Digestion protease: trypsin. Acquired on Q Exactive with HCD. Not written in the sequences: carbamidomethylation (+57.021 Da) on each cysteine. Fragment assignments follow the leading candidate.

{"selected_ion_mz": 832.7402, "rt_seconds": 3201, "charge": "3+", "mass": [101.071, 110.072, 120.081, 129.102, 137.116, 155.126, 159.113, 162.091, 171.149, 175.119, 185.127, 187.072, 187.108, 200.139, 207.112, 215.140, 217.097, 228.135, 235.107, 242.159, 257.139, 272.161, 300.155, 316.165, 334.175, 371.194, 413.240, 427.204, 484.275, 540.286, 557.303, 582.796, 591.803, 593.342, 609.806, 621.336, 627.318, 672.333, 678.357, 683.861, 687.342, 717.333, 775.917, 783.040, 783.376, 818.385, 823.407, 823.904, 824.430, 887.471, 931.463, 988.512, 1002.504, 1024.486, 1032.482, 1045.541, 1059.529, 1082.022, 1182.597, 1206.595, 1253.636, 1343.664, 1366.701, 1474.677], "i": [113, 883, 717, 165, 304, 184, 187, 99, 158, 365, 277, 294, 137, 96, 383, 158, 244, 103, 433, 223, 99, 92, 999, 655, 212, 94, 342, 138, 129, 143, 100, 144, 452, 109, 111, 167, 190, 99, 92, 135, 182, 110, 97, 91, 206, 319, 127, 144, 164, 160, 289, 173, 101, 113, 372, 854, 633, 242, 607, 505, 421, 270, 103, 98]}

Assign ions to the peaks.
{"110.072": "imm H", "120.081": "imm F", "316.165": "b3-H2O+", "1059.529": "y10+", "1206.595": "y11+", "235.107": "b2+", "207.112": "a2+", "1032.482": "y18++", "818.385": "y7+", "931.463": "y8+", "185.127": "y1+", "1343.664": "y12+", "217.097": "b2-H2O+", "1082.022": "y19++", "334.175": "b3+", "783.376": "b14++", "159.113": "SV-CO internal", "215.140": "IT internal", "540.286": "y5-NH3+", "187.108": "SV internal", "717.333": "y6+", "1002.504": "y9+", "557.303": "y5+", "672.333": "y12++", "1474.677": "y13+"}

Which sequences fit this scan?
FSVVSDK[Label:13C(6)15N(2)]NHMHFGAITCAMGIR[Label:13C(6)15N(4)]
How sure: 99%

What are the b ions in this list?
b2, b3 and b14.

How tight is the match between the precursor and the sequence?
A theoretical m/z of 832.7403 puts the error at -0.1 ppm.